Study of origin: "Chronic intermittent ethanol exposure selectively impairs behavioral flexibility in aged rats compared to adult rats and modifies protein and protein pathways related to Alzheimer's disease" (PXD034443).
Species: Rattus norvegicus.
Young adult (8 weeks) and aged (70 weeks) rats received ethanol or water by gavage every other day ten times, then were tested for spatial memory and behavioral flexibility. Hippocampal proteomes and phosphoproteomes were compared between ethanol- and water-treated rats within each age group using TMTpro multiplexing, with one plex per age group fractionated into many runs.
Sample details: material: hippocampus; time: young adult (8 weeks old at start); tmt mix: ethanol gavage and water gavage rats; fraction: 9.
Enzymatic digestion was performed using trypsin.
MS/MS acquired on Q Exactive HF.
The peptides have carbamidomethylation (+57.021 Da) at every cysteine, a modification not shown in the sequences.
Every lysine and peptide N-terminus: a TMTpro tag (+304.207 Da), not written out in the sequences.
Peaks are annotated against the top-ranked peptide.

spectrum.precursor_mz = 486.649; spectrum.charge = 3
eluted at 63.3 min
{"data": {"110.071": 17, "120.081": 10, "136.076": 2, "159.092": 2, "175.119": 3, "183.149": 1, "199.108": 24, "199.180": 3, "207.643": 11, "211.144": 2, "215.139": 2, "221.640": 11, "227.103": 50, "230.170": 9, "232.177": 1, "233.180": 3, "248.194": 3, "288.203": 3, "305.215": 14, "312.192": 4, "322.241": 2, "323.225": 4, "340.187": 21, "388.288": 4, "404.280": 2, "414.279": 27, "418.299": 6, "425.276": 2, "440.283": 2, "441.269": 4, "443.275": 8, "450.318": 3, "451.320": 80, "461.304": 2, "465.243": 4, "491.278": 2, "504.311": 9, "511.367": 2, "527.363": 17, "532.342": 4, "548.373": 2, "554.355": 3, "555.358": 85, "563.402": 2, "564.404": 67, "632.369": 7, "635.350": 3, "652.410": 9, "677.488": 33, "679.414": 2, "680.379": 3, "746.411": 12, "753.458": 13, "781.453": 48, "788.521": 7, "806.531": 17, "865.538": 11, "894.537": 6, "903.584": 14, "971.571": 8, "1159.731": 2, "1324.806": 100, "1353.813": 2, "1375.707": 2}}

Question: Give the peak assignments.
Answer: y1 at 451.320; y2 at 564.404; y3 at 677.488; y4 at 806.531; y5 at 903.584; b1 2+ at 221.640; b2 at 555.358; b3 at 652.410; b4 at 781.453; b5 at 894.537; b6 2+ at 504.311; y4-H2O at 788.521; a1 at 414.279; a2 at 527.363; a4 at 753.458; internal LP-CO at 183.149; internal PE-CO at 199.108; internal LP at 211.144; internal PE at 227.103; internal LPE at 340.187; immonium H at 110.071; whole tag at 305.215

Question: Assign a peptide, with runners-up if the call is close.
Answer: HLPEIIK (99%)

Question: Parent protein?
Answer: Spectrin alpha chain, erythrocytic 1 (Spta1, D4A678), residues 2129 to 2135.

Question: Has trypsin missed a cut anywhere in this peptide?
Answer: Zero.